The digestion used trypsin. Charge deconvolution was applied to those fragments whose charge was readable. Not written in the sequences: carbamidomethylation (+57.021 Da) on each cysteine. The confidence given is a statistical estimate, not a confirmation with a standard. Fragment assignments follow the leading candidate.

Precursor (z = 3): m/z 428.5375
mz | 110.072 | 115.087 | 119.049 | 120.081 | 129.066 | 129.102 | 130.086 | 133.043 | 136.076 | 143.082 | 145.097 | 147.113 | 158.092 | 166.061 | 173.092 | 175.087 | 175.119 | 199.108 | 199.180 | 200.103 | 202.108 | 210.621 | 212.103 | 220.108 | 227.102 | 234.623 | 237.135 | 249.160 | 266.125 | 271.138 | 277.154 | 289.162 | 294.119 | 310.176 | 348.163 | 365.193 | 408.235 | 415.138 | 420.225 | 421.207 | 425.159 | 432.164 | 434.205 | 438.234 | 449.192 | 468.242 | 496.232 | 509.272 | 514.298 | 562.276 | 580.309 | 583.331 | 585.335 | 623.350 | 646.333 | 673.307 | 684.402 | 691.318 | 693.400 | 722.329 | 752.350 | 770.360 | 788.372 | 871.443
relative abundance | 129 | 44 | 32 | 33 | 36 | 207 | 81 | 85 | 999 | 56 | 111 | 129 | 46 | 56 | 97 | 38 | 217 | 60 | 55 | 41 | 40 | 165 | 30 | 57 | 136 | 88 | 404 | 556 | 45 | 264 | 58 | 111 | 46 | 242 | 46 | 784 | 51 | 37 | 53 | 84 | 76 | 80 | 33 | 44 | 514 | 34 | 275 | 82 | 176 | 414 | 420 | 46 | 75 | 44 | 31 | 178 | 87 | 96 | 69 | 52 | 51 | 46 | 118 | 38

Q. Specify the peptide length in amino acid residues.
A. Residue count: 10.

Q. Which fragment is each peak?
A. 175.119 [y_1], 289.162 [y_2], 449.192 [y_3], 562.276 [y_4], 691.318 [y_5], 788.372 [y_6], 237.135 [b_2], 365.193 [b_3], 496.232 [b_4], 722.329 [b_6], 158.092 [y_1-NH3], 432.164 [y_3-NH3], 673.307 [y_5-H2O], 770.360 [y_6-H2O], 348.163 [b_3-NH3], 110.072 [Imm-H], 133.043 [Imm-C(cam)]

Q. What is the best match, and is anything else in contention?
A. VHQMPELCNR, probability 99%

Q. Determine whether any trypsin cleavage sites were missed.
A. None were missed.

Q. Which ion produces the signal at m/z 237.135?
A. That peak, m/z 237.135, is b_2: the first 2 residues (VH), charge 1+.